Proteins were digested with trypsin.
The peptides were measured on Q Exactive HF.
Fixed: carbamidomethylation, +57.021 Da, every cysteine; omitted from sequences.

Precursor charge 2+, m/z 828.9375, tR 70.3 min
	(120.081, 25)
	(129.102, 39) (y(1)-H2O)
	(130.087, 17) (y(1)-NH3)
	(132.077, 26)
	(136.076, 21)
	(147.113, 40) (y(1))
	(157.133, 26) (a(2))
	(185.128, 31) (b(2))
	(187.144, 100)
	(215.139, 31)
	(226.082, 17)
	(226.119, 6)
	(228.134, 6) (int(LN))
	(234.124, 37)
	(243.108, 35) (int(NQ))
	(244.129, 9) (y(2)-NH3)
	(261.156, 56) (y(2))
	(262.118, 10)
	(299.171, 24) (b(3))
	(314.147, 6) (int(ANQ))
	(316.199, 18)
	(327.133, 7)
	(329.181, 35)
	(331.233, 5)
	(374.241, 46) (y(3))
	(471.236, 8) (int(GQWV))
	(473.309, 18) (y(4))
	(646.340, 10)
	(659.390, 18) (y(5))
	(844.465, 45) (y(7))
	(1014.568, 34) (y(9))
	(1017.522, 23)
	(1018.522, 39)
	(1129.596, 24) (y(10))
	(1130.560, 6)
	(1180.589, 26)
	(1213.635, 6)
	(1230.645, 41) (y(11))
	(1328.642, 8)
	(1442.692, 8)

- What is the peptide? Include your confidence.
  IANQTDGLGQWVLNK
Posterior probability: 99%
Probably mixed in: TINFYGNSLGEEALK, 2+, precursor 828.42. Ions: 215.14: b(2); 329.18: b(3); 331.23: y(3); 646.34: y(6); 1017.52: y(10); 1180.59: y(11)